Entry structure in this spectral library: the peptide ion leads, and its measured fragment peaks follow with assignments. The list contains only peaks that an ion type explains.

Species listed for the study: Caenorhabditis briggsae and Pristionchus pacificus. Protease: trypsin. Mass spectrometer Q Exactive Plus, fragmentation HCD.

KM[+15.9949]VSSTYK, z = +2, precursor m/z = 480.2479
- (84.081 0.793) imm(K-NH3)
- (101.108 0.096) a1
- (129.102 1.000) y1-H2O
- (130.086 0.178) y1-NH3
- (136.076 0.178) imm(Y)
- (147.113 0.427) y1
- (310.175 0.117) y2
- (448.249 0.498) prec-CH4SO++
- (471.735 0.342) prec-NH3++
- (585.287 0.073) y5
- (684.353 0.293) y6
- (767.391 0.154) y7-CH4SO
- (831.387 0.188) y7
ID confidence: 99%

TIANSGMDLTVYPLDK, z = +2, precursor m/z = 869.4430
- (129.102 0.037) y1-H2O
- (136.076 0.077) imm(Y)
- (147.113 0.050) y1
- (186.088 0.088) AN internal
- (187.144 1.000) a2
- (202.082 0.051) NS internal
- (215.139 0.554) b2
- (262.140 0.128) y2
- (273.120 0.072) ANS internal
- (286.176 0.161) b3
- (326.172 0.050) PLD internal
- (400.219 0.048) b4
- (472.277 0.862) y4
- (487.253 0.049) b5
- (635.341 0.431) y5
- (734.409 0.115) y6
- (753.369 0.039) y14-H2O++
- (835.458 0.209) y7
- (948.541 0.105) y8
- (1046.551 0.084) y9-NH3
- (1063.569 0.212) y9
- (1194.608 0.085) y10
- (1251.631 0.242) y11
- (1338.662 0.196) y12
- (1452.705 0.145) y13
- (1506.719 0.042) y14-NH3
- (1523.743 0.245) y14
ID confidence: 99%

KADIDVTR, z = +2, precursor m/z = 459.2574
- (72.082 0.265) imm(V)
- (84.081 1.000) imm(K-NH3)
- (86.097 0.289) imm(L/I)
- (101.108 0.102) a1
- (158.092 0.054) y1-NH3
- (175.119 0.164) y1
- (183.113 0.057) b2-NH3
- (200.140 0.075) b2
- (315.167 0.057) b3
- (375.236 0.121) y3
- (450.743 0.429) prec-NH3++
- (490.262 0.091) y4
- (603.347 0.164) y5
- (718.373 0.322) y6
- (789.411 0.414) y7
ID confidence: 99%

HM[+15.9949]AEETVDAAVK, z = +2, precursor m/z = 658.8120
- (110.072 0.507) imm(H)
- (129.103 0.173) y1-H2O
- (130.086 0.092) y1-NH3
- (147.113 0.321) y1
- (221.103 0.162) b2-CH4SO
- (246.181 0.203) y2
- (285.102 0.379) b2
- (388.255 0.180) y4
- (465.185 0.115) b8++
- (500.704 0.145) b9++
- (536.223 0.051) b10++
- (590.277 0.086) y11++
- (614.225 0.051) b5
- (626.812 1.000) prec-CH4SO++
- (649.804 0.131) prec-H2O++
- (832.439 0.060) y8
- (929.358 0.115) b8
- (961.471 0.092) y9
- (1000.397 0.056) b9
- (1007.434 0.077) b10-CH4SO
- (1032.524 0.327) y10
- (1071.443 0.168) b10
- (1170.495 0.077) b11
- (1179.554 0.125) y11
ID confidence: 99%

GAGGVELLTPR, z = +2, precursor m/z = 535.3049
- (74.061 0.185) imm(T)
- (84.045 0.118) imm(E-H2O)
- (86.097 0.587) imm(L/I)
- (101.071 0.317) a2
- (129.066 0.315) b2
- (175.119 0.200) y1
- (186.088 0.153) b3
- (214.119 0.108) GGV internal
- (215.140 0.126) LT internal
- (243.109 0.376) b4
- (272.172 0.349) y2
- (314.182 0.458) a5
- (342.177 0.163) b5
- (373.220 0.490) y3
- (486.305 0.418) y4
- (599.389 0.441) y5
- (679.379 0.223) b8-H2O
- (728.431 1.000) y6
- (827.506 0.140) y7
- (941.535 0.263) y9
ID confidence: 99%